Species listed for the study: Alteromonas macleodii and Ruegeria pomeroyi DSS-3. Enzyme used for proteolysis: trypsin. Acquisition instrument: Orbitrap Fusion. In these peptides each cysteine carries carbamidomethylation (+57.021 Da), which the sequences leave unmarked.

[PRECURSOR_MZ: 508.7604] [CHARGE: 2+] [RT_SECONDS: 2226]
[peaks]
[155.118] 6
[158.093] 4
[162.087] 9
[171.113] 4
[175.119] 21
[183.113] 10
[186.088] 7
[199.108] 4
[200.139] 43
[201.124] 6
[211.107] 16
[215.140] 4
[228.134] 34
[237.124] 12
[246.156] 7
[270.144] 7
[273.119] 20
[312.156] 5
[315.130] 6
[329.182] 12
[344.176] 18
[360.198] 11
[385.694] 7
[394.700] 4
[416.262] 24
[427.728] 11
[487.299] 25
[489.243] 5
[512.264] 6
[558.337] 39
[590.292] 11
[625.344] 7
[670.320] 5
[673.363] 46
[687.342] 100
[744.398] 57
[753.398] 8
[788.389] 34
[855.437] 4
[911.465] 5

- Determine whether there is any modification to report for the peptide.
  No, none to report.

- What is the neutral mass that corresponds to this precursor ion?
  A neutral mass of 1015.506 Da follows from (m/z − 1.00728) × 2.

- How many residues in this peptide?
  Residues: 11.

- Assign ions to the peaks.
  y1 175.119, y2 246.156, y4 416.262, y5 487.299, y6 558.337, y7 673.363, y8 744.398, b3 273.119, y1-NH3 158.093, y9-NH3 855.437, y9-H2O^2 427.728, y10-H2O 911.465, int QAD 315.130

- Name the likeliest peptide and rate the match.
  SGQADAAGIAR (very high)
Looks chimeric with: NLTPTEQGR, charge 2, m/z 508.26; its peaks: b2 228.134, b3 329.182, y3 360.198, y4 489.243, y5 590.292, y6 687.342, y7 788.389